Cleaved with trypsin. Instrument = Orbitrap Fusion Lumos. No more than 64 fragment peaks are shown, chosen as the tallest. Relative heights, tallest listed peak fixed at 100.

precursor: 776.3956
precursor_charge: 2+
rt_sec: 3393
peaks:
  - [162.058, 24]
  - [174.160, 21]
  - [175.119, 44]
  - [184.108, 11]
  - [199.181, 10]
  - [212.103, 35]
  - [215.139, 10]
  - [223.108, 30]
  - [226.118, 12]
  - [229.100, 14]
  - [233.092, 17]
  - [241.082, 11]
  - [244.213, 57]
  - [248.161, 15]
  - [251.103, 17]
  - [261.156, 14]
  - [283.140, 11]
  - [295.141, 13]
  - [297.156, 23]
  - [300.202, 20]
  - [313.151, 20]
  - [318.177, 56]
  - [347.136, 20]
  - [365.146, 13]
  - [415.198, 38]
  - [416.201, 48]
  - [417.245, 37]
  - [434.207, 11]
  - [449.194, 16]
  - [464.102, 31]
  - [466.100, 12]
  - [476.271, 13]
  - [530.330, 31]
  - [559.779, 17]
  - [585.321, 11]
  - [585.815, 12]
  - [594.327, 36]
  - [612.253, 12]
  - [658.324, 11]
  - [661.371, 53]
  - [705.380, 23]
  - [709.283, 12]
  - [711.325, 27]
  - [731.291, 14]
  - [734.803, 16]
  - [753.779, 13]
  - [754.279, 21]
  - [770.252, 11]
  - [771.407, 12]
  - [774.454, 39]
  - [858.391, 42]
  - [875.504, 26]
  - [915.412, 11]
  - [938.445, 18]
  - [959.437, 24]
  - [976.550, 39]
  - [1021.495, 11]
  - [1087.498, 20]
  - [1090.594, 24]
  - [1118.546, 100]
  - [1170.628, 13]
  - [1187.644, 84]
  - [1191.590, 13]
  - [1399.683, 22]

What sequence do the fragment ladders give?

The precursor ion at m/z 776.3956 carries charge 2+, so its neutral mass is 1550.777 Da.

With water plus a proton (19.018) as the starting point, the y ladder from the C-terminus reads:
y2 261.156: +242.138 = a gap consistent with E + L/I, or K + N
y3 318.177: +57.021 = G
y4 417.245: +99.068 = V
y5 530.330: +113.085 = L/I
y6 661.371: +131.041 = M
y7 774.454: +113.083 = L/I
y8 875.504: +101.050 = T
y9 976.550: +101.046 = T
y10 1090.594: +114.044 = N
y11 1187.644: +97.050 = P
From the last y ion to the whole peptide (MH+): 364.14 = a gap (residues unknown)

b fragments, read from the N-terminus, starting with one proton (1.007):
b2 251.103: +250.096 = a gap consistent with S + Y
b3 365.146: +114.043 = N

The steps fix [250.096 Da]NPNTTLMLVG[242.138 Da], where a mass stands for residues that they leave open. L = Leu or Ile.

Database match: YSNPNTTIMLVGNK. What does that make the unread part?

YS accounts for the 250.096 gap (calc. 250.095).
NK accounts for the 242.138 gap (calc. 242.138).
Total: 1550.776 Da calculated, 1550.777 Da from the precursor.

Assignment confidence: high
Fragment assignments: y11 (1187.644); y3 (318.177); y6 (661.371); y7 (774.454); y9 (976.550); y4 (417.245); y11^2 (594.327); y5 (530.330); a2 (223.108); y8 (875.504); y10 (1090.594); b3-18 (347.136); int(PNT) (313.151); b2 (251.103); b2-18 (233.092); y2 (261.156); b3 (365.146); int(PNT-18) (295.141); y11-17 (1170.628); y11-17^2 (585.815); y11-18^2 (585.321); int(PNTTIM) (658.324)